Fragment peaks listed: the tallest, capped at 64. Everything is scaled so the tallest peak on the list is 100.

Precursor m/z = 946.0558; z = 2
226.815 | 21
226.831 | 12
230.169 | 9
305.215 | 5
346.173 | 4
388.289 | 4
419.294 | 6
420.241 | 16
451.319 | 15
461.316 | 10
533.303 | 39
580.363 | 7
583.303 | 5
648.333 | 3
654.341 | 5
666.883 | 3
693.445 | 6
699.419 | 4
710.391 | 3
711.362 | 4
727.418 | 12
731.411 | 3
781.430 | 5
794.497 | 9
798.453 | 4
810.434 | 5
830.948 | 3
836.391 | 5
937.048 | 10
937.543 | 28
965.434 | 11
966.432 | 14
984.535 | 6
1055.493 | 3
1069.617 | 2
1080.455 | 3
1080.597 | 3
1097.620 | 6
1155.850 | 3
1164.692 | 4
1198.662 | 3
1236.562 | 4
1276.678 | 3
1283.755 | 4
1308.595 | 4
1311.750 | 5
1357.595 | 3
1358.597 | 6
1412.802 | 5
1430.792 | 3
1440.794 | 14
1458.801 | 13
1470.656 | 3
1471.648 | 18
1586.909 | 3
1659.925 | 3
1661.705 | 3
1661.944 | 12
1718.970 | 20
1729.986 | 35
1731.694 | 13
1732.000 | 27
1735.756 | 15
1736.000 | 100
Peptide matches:
#1 [TMTpro]-RHEAWITLEK[TMTpro] - 99%
Mods: a TMTpro tag on the N-terminus and a TMTpro tag on K10 | Elemental formula: C74[13C]14H141N19[15N]4O22 | Monoisotopic mass: 1890.0973 Da | Precursor mass error: -0.1 ppm | Order not fixed by the main ion series: H2-E3
Identified fragments:
226.815 | 21 ?
226.831 | 12 ?
230.169 | 9 ?
305.215 | 5 intact tag
346.173 | 4 ?
388.289 | 4 ?
419.294 | 6 ?
420.241 | 16 ?
451.319 | 15 y1
461.316 | 10 b1
533.303 | 39 ?
580.363 | 7 y2
583.303 | 5 ?
648.333 | 3 ?
654.341 | 5 ?
666.883 | 3 ?
693.445 | 6 y3
699.419 | 4 a3
710.391 | 3 b3-17
711.362 | 4 ?
727.418 | 12 b3
731.411 | 3 ?
781.430 | 5 b4-17
794.497 | 9 y4
798.453 | 4 b4
810.434 | 5 ?
830.948 | 3 ?
836.391 | 5 ?
937.048 | 10 precursor-18(2+)
937.543 | 28 precursor-17(2+)
965.434 | 11 ?
966.432 | 14 ?
984.535 | 6 b5
1055.493 | 3 ?
1069.617 | 2 a6
1080.455 | 3 ?
1080.597 | 3 b6-17
1097.620 | 6 b6
1155.850 | 3 ?
1164.692 | 4 y7
1198.662 | 3 b7
1236.562 | 4 ?
1276.678 | 3 ?
1283.755 | 4 a8
1308.595 | 4 ?
1311.750 | 5 b8
1357.595 | 3 ?
1358.597 | 6 ?
1412.802 | 5 a9
1430.792 | 3 y9
1440.794 | 14 b9
1458.801 | 13 ?
1470.656 | 3 ?
1471.648 | 18 ?
1586.909 | 3 ?
1659.925 | 3 ?
1661.705 | 3 ?
1661.944 | 12 ?
1718.970 | 20 ?
1729.986 | 35 ?
1731.694 | 13 ?
1732.000 | 27 ?
1735.756 | 15 ?
1736.000 | 100 ?

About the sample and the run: enzyme=trypsin. The spectra were recorded on Orbitrap Fusion Lumos.